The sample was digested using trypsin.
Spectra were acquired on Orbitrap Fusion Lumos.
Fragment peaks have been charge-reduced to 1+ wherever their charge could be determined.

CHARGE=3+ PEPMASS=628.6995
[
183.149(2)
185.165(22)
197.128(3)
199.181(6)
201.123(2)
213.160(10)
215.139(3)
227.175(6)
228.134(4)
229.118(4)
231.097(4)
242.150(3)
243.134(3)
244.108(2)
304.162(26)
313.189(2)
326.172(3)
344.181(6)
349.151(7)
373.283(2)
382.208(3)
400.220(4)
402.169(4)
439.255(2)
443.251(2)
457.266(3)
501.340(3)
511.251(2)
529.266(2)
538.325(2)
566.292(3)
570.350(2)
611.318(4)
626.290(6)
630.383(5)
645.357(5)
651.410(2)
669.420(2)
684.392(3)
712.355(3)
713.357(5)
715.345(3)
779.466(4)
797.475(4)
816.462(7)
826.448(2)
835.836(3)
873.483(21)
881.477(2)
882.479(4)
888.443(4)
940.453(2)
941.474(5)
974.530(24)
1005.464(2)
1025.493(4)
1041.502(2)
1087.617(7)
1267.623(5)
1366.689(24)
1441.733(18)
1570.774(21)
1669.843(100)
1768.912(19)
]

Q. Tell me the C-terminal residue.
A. That is lysine (K).

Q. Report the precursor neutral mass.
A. By the relation M = (m/z − 1.00728) × 3, M is 1883.077 Da.

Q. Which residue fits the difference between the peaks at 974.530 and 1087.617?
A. It works out to 113.087, which fits leucine or isoleucine (L/I) (residue mass 113.084).

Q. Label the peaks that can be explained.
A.
199.181 a2
227.175 b2
326.172 internal LTE-H2O
344.181 internal LTE
373.283 y3
400.220 y6-NH3²⁺
439.255 b4-H2O
443.251 internal TEIV
457.266 b4
501.340 y4
570.350 b5
630.383 y5
651.410 b6-H2O
669.420 b6
779.466 b7-H2O
797.475 b7
816.462 y6
873.483 y7
974.530 y8
1087.617 y9

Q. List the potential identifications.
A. LLTEIVQITGWEQLLK
Certainty: almost certain
Next best: none found

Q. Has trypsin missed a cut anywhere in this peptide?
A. There are none.